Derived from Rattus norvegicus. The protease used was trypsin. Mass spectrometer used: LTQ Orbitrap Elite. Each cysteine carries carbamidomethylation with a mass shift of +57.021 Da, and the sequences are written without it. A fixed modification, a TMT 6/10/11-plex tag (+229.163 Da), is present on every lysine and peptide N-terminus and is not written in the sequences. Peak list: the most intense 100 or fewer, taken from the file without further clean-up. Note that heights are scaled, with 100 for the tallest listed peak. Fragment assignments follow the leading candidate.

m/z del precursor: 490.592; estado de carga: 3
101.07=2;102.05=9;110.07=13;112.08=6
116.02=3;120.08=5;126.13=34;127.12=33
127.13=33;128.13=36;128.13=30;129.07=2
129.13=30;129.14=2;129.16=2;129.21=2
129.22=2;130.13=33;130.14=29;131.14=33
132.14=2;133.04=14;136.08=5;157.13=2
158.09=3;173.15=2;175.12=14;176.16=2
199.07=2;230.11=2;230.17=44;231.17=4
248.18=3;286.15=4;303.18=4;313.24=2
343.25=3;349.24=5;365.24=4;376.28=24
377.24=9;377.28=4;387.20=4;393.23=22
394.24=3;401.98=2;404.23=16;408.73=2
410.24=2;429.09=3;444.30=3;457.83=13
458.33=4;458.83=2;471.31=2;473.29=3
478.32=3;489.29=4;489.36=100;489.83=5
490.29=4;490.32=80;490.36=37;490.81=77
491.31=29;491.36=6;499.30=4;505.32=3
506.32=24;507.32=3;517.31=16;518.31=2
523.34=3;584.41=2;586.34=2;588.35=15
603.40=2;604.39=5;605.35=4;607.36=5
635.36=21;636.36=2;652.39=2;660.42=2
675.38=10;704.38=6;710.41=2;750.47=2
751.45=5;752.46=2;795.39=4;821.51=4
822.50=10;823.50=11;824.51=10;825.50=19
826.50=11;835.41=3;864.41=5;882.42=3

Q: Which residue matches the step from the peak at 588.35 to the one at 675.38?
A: The step is 87.03; serine (S) has residue mass 87.03 and matches it.

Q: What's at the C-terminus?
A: Residue: arginine (R).

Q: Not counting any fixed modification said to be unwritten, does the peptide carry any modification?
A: The answer is no.

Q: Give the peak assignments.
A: [(175.12, "y1"), (303.18, "y2"), (404.23, "y3"), (517.31, "y4"), (588.35, "y5"), (675.38, "y6"), (835.41, "y7"), (393.23, "b1"), (506.32, "b2"), (635.36, "b3"), (795.39, "b4"), (882.42, "b5"), (158.09, "y1-NH3"), (286.15, "y2-NH3"), (387.20, "y3-NH3"), (499.30, "y4-H2O"), (864.41, "b5-H2O"), (365.24, "a1"), (478.32, "a2"), (607.36, "a3"), (101.07, "immonium Q"), (102.05, "immonium E"), (133.04, "immonium C(cam)"), (136.08, "immonium Y"), (230.17, "tag ion"), (126.13, "reporter"), (127.12, "reporter"), (127.13, "reporter"), (128.13, "reporter"), (128.13, "reporter"), (129.13, "reporter"), (129.14, "reporter"), (130.13, "reporter"), (130.14, "reporter"), (131.14, "reporter"), (132.14, "reporter M+1"), (231.17, "tag ion M+1"), (394.24, "b1 M+1"), (507.32, "b2 M+1"), (518.31, "y4 M+1"), (636.36, "b3 M+1")]

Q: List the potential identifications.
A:
1. YLECSALTQR | 99%

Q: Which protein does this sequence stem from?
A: Ras-related C3 botulinum toxin substrate 1 (Rac1, Q6RUV5), residues 154 to 163 (other genes whose proteins hold it: 2).

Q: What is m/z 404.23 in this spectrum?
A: m/z 404.23 is due to y3, that is, the last 3 residues (TQR), charge 1+.

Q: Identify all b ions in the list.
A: b1, b2, b3, b4 and b5.

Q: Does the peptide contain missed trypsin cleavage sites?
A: Count: 0.